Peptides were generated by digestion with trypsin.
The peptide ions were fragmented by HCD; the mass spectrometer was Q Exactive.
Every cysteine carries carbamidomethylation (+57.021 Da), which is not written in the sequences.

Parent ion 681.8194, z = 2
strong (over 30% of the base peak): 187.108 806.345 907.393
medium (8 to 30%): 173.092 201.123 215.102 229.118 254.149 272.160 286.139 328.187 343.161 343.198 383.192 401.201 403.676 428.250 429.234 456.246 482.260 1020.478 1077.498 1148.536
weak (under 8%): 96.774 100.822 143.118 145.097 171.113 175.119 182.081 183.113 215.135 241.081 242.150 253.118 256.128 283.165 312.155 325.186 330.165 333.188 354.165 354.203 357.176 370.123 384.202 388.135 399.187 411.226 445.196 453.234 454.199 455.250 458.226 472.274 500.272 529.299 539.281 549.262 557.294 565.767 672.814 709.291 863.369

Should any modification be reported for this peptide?
Negative.

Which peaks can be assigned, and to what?
175.119 y1 +R, 333.188 y3 +SA, 549.262 y5 +SE, 709.291 y6 +C, 806.345 y7 +P, 403.676 y7++, 907.393 y8 +T, 454.199 y8++, 1020.478 y9 +L, 1077.498 y10 +G, 1148.536 y11 +A, 215.102 b2 +DV, 286.139 b3 +A, 343.161 b4 +G, 456.246 b5 +L, 557.294 b6 +T, 565.767 y11-H2O++, 539.281 b6-H2O, 187.108 a2, 428.250 a5, 529.299 a6, 672.814 p-H2O++, 143.118 int. VA-CO, 171.113 int. VA, 242.150 int. AGL, 254.149 int. GLT-H2O, 272.160 int. GLT, 343.198 int. AGLT

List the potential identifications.
DVAGLTPCSESAR
P(correct): 99%